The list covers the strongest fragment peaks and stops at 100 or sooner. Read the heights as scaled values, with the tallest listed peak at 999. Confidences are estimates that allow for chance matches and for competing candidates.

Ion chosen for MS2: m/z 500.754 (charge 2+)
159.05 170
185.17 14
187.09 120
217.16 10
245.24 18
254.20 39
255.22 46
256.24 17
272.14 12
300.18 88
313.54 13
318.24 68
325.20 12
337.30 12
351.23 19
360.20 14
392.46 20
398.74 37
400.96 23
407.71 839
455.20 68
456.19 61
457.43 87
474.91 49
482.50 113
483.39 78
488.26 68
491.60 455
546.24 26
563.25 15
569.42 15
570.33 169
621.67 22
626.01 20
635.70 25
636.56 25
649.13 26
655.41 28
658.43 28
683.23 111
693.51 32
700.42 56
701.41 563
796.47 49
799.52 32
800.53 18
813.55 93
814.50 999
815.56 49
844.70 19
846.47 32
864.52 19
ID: SVIMDHYK[Label:13C(6)15N(2)]
Confidence in the match: almost certain
Molecular formula: C38[13C]6H69N9[15N]2O13S
Monoisotopic mass: 999.4939 Da
Protein: Nitrogen fixation protein NifU homolog (nifU, A0A0H3K7P3)
Precursor neutral mass: 999.493 Da
Residues whose order the peaks leave open: none
Peak identities: y2 at 318.24 | y3 at 455.20 | y4 at 570.33 | y5 at 701.41 | y6 at 814.50 | y6^2+ at 407.71 | y7^2+ at 457.43 | b2 at 187.09 | b3 at 300.18 | b5 at 546.24 | b6 at 683.23 | b7 at 846.47 | y6-H2O at 796.47 | a2 at 159.05 | a6 at 655.41 | prec-H2O^2+ at 491.60 | y6 isotope at 815.56

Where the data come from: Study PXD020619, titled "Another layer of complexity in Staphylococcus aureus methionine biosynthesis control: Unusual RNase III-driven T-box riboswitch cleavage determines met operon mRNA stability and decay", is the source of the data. This one is from Staphylococcus aureus subsp. aureus str. Newman. Sample details: strain: Newman; material: cells; medium: chemically defined medium without methionine; treatment: methionine addition after methionine deprivation; dose: 10 mM methionine. The sample was digested using trypsin. The fragment scans are low resolution (about ±0.5 m/z).